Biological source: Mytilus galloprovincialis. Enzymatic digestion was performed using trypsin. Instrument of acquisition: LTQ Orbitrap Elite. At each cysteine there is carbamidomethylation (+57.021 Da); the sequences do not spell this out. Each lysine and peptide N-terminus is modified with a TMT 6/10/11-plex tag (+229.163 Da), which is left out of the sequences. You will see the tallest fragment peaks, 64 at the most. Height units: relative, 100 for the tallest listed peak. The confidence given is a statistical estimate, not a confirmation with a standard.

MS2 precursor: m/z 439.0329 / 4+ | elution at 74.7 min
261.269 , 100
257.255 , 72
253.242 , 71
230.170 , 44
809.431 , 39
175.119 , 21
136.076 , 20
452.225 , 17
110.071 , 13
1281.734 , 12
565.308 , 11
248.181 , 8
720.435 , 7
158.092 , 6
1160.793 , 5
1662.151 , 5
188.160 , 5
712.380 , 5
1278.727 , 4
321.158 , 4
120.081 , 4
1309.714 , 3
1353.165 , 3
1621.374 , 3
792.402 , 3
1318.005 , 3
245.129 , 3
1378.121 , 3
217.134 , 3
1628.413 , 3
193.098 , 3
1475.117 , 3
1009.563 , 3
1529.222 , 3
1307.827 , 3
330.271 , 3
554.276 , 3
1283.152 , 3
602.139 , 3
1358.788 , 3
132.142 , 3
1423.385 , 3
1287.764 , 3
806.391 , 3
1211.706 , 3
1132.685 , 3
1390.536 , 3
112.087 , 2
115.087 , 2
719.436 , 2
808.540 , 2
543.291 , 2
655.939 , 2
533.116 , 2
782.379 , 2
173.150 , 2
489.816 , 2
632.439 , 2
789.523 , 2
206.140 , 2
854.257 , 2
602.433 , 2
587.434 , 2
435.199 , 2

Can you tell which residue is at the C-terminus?
Arginine (R).

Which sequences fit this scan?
{"KKPFIGGYR": 0.99}

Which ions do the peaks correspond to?
y1 +R 175.119
y4 +GGY 452.225
y5 +I 565.308
y6 +F 712.380
y7 +P 809.431
b1 +K 587.434
y1-17 158.092
y2-17 321.158
y4-17 435.199
y7-17 792.402
Imm-R-17 112.087
Imm-F 120.081
Imm-Y 136.076
intact tag 230.170

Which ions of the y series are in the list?
y1, y4, y5, y6 and y7.

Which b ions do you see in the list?
b1.

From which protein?
Ubiquitin-like domain-containing protein (MGAL_10B019503, A0A8B6FCP3), residues 329 to 337; it is shared, with other genes numbering 1.

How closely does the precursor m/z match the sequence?
Theoretical m/z = 439.0328, thus error = +0.3 ppm.